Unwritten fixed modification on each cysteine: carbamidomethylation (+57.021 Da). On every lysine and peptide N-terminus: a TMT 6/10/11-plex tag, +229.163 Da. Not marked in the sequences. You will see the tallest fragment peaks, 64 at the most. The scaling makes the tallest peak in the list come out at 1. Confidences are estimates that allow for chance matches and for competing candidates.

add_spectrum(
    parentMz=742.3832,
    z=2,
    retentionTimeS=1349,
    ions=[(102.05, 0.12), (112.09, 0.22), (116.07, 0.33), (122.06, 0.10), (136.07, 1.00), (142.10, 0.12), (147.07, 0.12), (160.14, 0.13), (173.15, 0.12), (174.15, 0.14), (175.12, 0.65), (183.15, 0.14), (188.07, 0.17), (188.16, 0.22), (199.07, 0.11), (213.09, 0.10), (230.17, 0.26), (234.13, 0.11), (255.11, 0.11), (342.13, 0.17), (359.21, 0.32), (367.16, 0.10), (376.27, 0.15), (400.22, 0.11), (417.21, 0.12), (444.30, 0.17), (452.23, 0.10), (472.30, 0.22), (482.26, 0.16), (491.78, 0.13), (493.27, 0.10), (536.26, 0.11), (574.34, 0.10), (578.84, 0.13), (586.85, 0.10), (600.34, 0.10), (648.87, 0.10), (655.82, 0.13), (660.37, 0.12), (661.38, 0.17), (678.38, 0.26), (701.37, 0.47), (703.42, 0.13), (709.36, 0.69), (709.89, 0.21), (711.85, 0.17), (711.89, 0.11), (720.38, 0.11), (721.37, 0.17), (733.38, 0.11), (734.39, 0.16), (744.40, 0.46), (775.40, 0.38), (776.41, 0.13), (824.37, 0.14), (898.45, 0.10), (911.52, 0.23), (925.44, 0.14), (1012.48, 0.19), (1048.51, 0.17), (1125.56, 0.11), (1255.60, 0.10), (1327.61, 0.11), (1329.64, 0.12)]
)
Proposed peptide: ELSTDGSQYVR, probability 99%
Calculated monoisotopic mass: 1482.7517 Da
Precursor error: +0.1 ppm
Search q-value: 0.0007
Protein: TOG domain-containing protein (HaLaN_26109, A0A6A0A5F8)
Location: 285-295
Observed mass: 1482.752 Da
Residues whose order the peaks leave open: G6-V10
Peak labels:
imm E: 102.05
imm R-NH3: 112.09
imm Y: 136.07
y1: 175.12
cleaved tag: 230.17
b1: 359.21
a2: 444.30
b2: 472.30
b4: 660.37
y6: 709.36
parent-H2O(2+): 733.38
b5: 775.40
y8: 925.44
y9: 1012.48
y10: 1125.56

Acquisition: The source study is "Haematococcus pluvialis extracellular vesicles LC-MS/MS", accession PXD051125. Recorded for this sample: organism: Haematococcus pluvialis; material: extracellular vesicles from culture medium; treatment: high light (350 µmol/m2/s) and sodium acetate (45 mM) stress; extract: exosome protein extraction kit, tryptic peptides; method: TMT labelling, HPLC fractionation, LC-MS/MS. Digestion: trypsin.